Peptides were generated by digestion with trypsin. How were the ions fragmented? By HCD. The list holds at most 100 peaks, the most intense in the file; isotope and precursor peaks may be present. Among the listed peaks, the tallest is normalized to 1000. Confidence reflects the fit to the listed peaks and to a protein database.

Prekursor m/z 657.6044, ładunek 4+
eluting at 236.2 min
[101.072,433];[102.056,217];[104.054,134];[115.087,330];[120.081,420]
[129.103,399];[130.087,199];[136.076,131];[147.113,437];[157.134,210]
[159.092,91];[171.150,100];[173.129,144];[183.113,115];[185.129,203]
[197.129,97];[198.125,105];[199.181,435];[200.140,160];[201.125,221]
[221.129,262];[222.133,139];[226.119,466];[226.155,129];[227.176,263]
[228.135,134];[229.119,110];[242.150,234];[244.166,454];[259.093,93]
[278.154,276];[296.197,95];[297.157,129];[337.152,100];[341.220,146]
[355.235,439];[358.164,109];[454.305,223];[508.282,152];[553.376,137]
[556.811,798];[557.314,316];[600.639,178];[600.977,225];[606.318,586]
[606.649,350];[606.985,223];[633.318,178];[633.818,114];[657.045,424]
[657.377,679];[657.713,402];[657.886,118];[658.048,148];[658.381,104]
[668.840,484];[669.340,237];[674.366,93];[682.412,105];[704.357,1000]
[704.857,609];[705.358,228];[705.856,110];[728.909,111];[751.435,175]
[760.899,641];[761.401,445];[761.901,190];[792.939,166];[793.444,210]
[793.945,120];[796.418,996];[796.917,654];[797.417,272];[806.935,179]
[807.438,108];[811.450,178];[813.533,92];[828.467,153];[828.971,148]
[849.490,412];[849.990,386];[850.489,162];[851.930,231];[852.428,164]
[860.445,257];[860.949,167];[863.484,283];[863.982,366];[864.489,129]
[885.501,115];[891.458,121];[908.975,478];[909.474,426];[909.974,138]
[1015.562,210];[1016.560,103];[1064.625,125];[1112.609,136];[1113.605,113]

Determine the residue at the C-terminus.
It is lysine (K).

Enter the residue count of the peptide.
23 residues.

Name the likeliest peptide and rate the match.
* LLQVVEEPQALAAFLRDEQAQMK (very strong)

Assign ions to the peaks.
101.072 imm. Q, 102.056 imm. E, 104.054 imm. M, 120.081 imm. F, 129.103 y1-H2O, 130.087 y1-NH3, 147.113 y1, 157.134 int AL-CO, 185.129 int AL, 198.125 int PQ-CO, 199.181 a2, 200.140 int QV-CO, 201.125 int VE-CO, 226.119 int PQ, 227.176 b2, 228.135 int QV, 229.119 int VE, 242.150 int LQ, 259.093 int EE, 278.154 y2, 297.157 int PQA, 341.220 int LQV, 355.235 b3, 358.164 int VEE, 454.305 b4, 553.376 b5, 606.318 y16(3+), 606.649 y16(3+) M+1, 606.985 y16(3+) M+2, 633.318 y10(2+), 633.818 y10(2+) M+1, 668.840 y11(2+), 669.340 y11(2+) M+1, 682.412 b6, 704.357 y12(2+), 704.857 y12(2+) M+1, 705.358 y12(2+) M+2, 705.856 y12(2+) M+3, 760.899 y13(2+), 761.401 y13(2+) M+1, 761.901 y13(2+) M+2, 793.444 b7-H2O, 796.418 y14(2+), 796.917 y14(2+) M+1, 797.417 y14(2+) M+2, 811.450 b7, 851.930 y15-NH3(2+), 852.428 y15-NH3(2+) M+1, 860.445 y15(2+), 860.949 y15(2+) M+1, 908.975 y16(2+), 909.474 y16(2+) M+1, 909.974 y16(2+) M+2

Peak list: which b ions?
b2, b3, b4, b5, b6 and b7.

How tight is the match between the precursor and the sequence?
Referenced to the computed m/z of 657.6020, the error is +3.7 ppm.